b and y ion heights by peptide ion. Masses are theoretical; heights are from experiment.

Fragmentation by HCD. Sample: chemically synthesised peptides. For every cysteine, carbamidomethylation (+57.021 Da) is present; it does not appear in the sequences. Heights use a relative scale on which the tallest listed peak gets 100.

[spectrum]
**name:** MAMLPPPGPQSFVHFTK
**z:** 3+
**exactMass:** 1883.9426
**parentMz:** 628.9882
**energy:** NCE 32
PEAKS
147.113 [9.0] "y1"
203.085 [61.0] "b2"
248.160 [9.0] "y2"
334.125 [54.0] "b3"
395.229 [10.0] "y3"
447.209 [5.0] "b4"
532.288 [8.0] "y4"
544.262 [1.0] "b5"
545.788 [7.0] "y9^2+"
574.298 [5.0] "y10^2+"
622.825 [30.0] "y11^2+"
631.356 [3.0] "y5"
671.351 [77.0] "y12^2+"
719.878 [100.0] "y13^2+"
776.420 [3.0] "y14^2+"
778.425 [2.0] "y6"
865.457 [5.0] "y7"
1090.568 [3.0] "y9"
1147.589 [4.0] "y10"
1244.642 [17.0] "y11"
1341.695 [7.0] "y12"
1438.748 [1.0] "y13"

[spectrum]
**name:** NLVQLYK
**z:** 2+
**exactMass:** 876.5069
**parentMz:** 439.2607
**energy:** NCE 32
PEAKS
147.113 [37.0] "y1"
228.134 [64.0] "b2"
310.176 [53.0] "y2"
327.203 [8.0] "b3"
423.260 [34.0] "y3"
551.319 [42.0] "y4"
650.387 [100.0] "y5"
763.471 [9.0] "y6"

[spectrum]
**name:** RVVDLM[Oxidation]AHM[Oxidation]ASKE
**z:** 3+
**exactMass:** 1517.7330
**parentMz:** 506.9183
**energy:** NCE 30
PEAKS
148.060 [100.0] "y1"
256.177 [4.0] "b2"
276.155 [15.0] "y2"
359.663 [10.0] "y6^2+"
363.187 [11.0] "y3"
365.699 [13.0] "b6^2+"
434.225 [13.0] "y4"
469.747 [37.0] "b8^2+"
470.272 [64.0] "b4"
525.241 [13.0] "y9^2+"
543.265 [33.0] "b9^2+"
578.784 [34.0] "b10^2+"
583.356 [32.0] "b5"
622.300 [47.0] "b11^2+"
686.347 [30.0] "b12^2+"
718.319 [10.0] "y6"
730.392 [9.0] "b6"
789.356 [12.0] "y7"
801.429 [12.0] "b7"

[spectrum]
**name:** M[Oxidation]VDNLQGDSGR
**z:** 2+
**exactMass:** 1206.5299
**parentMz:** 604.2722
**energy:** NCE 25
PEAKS
175.119 [3.0] "y1"
232.140 [8.0] "y2"
247.111 [50.0] "b2"
319.172 [30.0] "y3"
362.138 [22.0] "b3"
434.199 [10.0] "y4"
476.181 [21.0] "b4"
481.220 [2.0] "y9^2+"
491.221 [92.0] "y5"
530.755 [1.0] "y10^2+"
589.265 [51.0] "b5"
619.279 [95.0] "y6"
717.324 [12.0] "b6"
732.363 [30.0] "y7"
774.345 [1.0] "b7"
846.406 [32.0] "y8"
889.372 [4.0] "b8"
961.433 [100.0] "y9"
1060.502 [8.0] "y10"

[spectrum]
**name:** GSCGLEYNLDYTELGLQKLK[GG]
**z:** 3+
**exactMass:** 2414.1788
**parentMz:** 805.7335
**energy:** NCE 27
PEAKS
145.061 [4.0] "b2"
261.156 [34.0] "y1"
305.091 [5.0] "b3"
362.113 [5.0] "b4"
374.240 [17.0] "y2"
475.197 [15.0] "b5"
502.335 [25.0] "y3"
572.340 [7.0] "y9^2+"
604.240 [8.0] "b6"
630.393 [21.0] "y4"
743.477 [24.0] "y5"
767.303 [10.0] "b7"
800.499 [100.0] "y6"
824.949 [11.0] "y13^2+"
906.481 [24.0] "y14^2+"
913.583 [31.0] "y7"
971.002 [25.0] "y15^2+"
994.430 [8.0] "b9"
1027.544 [7.0] "y16^2+"
1042.625 [11.0] "y8"
1056.055 [21.0] "y17^2+"
1109.457 [8.0] "b10"
1143.673 [17.0] "y9"
1306.737 [8.0] "y10"

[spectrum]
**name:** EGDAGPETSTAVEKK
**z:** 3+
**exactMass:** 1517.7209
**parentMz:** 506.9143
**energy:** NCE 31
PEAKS
147.113 [7.0] "y1"
187.071 [7.0] "b2"
275.208 [18.0] "y2"
287.682 [2.0] "y5^2+"
302.098 [3.0] "b3"
338.205 [3.0] "y6^2+"
381.721 [3.0] "y7^2+"
404.250 [9.0] "y3"
430.157 [2.0] "b5"
432.245 [6.0] "y8^2+"
496.767 [4.0] "y9^2+"
503.319 [12.0] "y4"
545.293 [86.0] "y10^2+"
573.804 [100.0] "y11^2+"
609.322 [21.0] "y12^2+"
656.252 [1.0] "b7"
666.836 [6.0] "y13^2+"
675.404 [16.0] "y6"
695.346 [5.0] "y14^2+"
762.436 [25.0] "y7"
863.483 [37.0] "y8"
992.526 [16.0] "y9"
1089.579 [2.0] "y10"

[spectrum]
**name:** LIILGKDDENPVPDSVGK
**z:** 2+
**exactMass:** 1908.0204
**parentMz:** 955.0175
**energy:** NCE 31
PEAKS
147.113 [3.0] "y1"
204.134 [17.0] "y2"
227.175 [44.0] "b2"
303.203 [6.0] "y3"
340.259 [33.0] "b3"
390.235 [15.0] "y4"
453.344 [4.0] "b4"
505.262 [4.0] "y5"
510.365 [3.0] "b5"
602.314 [100.0] "y6"
604.830 [2.0] "b11^2+"
638.460 [2.0] "b6"
700.339 [3.0] "y13^2+"
701.383 [3.0] "y7"
728.849 [9.0] "y14^2+"
753.487 [4.0] "b7"
785.391 [12.0] "y15^2+"
798.436 [22.0] "y8"
841.933 [17.0] "y16^2+"
898.475 [2.0] "y17^2+"
912.479 [9.0] "y9"
997.556 [5.0] "b9"
1041.521 [6.0] "y10"
1111.599 [14.0] "b10"
1156.548 [5.0] "y11"
1271.575 [12.0] "y12"
1307.721 [20.0] "b12"
1399.670 [5.0] "y13"
1456.691 [15.0] "y14"
1519.800 [2.0] "b14"
1569.776 [6.0] "y15"

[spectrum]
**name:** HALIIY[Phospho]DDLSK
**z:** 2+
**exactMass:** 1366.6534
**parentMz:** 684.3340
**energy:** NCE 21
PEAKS
147.113 [17.0] "y1"
209.103 [100.0] "b2"
234.145 [17.0] "y2"
322.187 [58.0] "b3"
347.229 [20.0] "y3"
435.271 [45.0] "b4"
462.256 [12.0] "y4"
523.744 [4.0] "y8^2+"
548.355 [16.0] "b5"
820.312 [20.0] "y6"
906.412 [5.0] "b7"
933.396 [51.0] "y7"
1021.439 [18.0] "b8"
1046.481 [60.0] "y8"
1134.523 [12.0] "b9"
1159.565 [79.0] "y9"
1230.602 [22.0] "y10"

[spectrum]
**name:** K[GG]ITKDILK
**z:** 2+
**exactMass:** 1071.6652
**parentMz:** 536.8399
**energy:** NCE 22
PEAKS
147.113 [65.0] "y1"
260.197 [27.0] "y2"
356.229 [26.0] "b2"
373.281 [50.0] "y3"
463.787 [21.0] "b7^2+"
616.403 [6.0] "y5"
700.399 [68.0] "b5"
717.451 [47.0] "y6"
813.483 [30.0] "b6"
926.567 [100.0] "b7"

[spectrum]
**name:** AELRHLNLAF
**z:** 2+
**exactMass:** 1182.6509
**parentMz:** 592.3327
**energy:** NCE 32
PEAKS
166.086 [8.0] "y1"
201.087 [3.0] "b2"
237.123 [5.0] "y2"
304.169 [2.0] "b5^2+"
360.711 [7.0] "b6^2+"
417.733 [100.0] "b7^2+"
470.272 [3.0] "b4"
474.275 [27.0] "b8^2+"
509.793 [10.0] "b9^2+"
607.331 [11.0] "b5"
720.415 [8.0] "b6"
834.458 [16.0] "b7"
870.494 [1.0] "y7"
947.542 [4.0] "b8"
983.578 [2.0] "y8"
1018.579 [3.0] "b9"

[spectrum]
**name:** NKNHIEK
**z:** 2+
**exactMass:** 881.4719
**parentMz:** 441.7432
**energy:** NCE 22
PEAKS
147.113 [42.0] "y1"
243.145 [22.0] "b2"
276.155 [28.0] "y2"
357.188 [3.0] "b3"
368.690 [19.0] "b6^2+"
384.722 [35.0] "y6^2+"
389.239 [12.0] "y3"
494.247 [13.0] "b4"
526.298 [17.0] "y4"
607.331 [35.0] "b5"
640.341 [100.0] "y5"
736.374 [60.0] "b6"
768.436 [8.0] "y6"